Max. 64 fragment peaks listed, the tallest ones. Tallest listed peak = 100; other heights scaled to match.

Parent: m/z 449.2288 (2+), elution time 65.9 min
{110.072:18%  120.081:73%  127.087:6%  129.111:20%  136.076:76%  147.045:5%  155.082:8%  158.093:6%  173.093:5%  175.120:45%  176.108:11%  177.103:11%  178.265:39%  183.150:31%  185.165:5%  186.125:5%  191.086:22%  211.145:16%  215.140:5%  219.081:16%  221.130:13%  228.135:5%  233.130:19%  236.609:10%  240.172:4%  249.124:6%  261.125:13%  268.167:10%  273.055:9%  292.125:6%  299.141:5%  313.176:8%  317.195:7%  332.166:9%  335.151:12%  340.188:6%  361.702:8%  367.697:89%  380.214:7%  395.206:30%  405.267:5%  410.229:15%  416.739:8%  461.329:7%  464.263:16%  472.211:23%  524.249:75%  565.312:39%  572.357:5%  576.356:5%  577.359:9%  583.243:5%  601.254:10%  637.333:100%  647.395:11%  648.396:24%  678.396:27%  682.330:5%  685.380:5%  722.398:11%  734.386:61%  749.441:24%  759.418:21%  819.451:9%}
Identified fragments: 175.120 = y(1) | 395.206 = y(3) | 524.249 = y(4) | 637.333 = y(5) | 734.386 = y(6) | 367.697 = y(6)(2+) | 261.125 = b(2) | 158.093 = y(1)-NH3 | 233.130 = a(2) | 183.150 = int. PL-CO | 211.145 = int. PL | 340.188 = int. PLE | 136.076 = imm(Y)
ID: YPLEGYR, 0.99
Elemental formula: C42H60N10O12 | Monoisotopic mass: 896.4392 Da | Mass error: +4.3 ppm | Explained intensity: 47% | From protein: Glutamate synthase large subunit 2 protein (glxD, Q2JZV2) | Observed mass: 896.443 Da

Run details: This one is from Rhizobium etli CFN 42. The sample: strain: CFN42; material: bacteroids from root nodules; setting: symbiosis with Phaseolus vulgaris; time: 18 days post-inoculation. The proteins had been digested by trypsin. Data were collected with HCD fragmentation on LTQ.